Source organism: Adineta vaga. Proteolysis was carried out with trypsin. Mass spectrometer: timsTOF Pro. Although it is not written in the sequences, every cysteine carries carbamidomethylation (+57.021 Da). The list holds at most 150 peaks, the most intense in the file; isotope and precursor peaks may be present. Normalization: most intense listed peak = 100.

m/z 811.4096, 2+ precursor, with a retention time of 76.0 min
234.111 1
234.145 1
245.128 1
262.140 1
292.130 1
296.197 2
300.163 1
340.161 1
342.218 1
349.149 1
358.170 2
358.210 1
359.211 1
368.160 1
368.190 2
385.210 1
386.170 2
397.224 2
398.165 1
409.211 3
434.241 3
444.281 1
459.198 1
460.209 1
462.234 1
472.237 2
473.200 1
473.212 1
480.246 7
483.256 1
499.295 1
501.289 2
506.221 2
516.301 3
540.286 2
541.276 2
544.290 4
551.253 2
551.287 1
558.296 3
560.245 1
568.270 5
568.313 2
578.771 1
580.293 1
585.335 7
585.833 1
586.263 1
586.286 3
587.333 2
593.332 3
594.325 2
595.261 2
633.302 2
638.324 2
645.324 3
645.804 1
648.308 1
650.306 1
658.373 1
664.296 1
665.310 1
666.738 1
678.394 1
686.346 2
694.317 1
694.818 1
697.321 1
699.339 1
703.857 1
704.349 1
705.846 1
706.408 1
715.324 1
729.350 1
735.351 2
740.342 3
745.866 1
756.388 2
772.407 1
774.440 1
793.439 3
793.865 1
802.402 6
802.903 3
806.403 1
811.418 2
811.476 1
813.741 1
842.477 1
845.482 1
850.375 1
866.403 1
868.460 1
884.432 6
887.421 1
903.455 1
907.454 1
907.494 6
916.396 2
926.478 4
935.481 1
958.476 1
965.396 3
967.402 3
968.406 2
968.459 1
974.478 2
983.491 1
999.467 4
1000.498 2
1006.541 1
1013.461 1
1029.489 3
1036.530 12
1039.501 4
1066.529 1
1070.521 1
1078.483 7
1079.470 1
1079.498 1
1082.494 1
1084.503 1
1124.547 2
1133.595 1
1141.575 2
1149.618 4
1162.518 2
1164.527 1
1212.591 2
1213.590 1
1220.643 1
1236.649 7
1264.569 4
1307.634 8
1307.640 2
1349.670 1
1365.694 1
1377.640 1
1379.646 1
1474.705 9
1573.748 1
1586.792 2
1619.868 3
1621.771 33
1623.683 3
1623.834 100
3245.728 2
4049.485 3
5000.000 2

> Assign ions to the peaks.
262.140 (y2+); 358.170 (a5+); 368.160 (b5-H2O+); 386.170 (b5+); 409.211 (y3+); 462.234 (y4-H2O+); 473.200 (b6+); 480.246 (y4+); 568.270 (b7-H2O+); 586.286 (b7+); 593.332 (y5+); 697.321 (b8-H2O+); 706.408 (y6+); 715.324 (b8+); 745.866 (y14-NH3++); 793.439 (y7+); 802.402 (precursor-H2O++); 802.903 (precursor-H2O++ 13C); 907.494 (y8+); 916.396 (b10+); 1029.489 (b11+); 1036.530 (y9+); 1124.547 (b12-H2O+); 1149.618 (y10+); 1236.649 (y11+); 1365.694 (y12+)

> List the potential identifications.
GGAAESIENSLLAFDK
Est. probability: 99%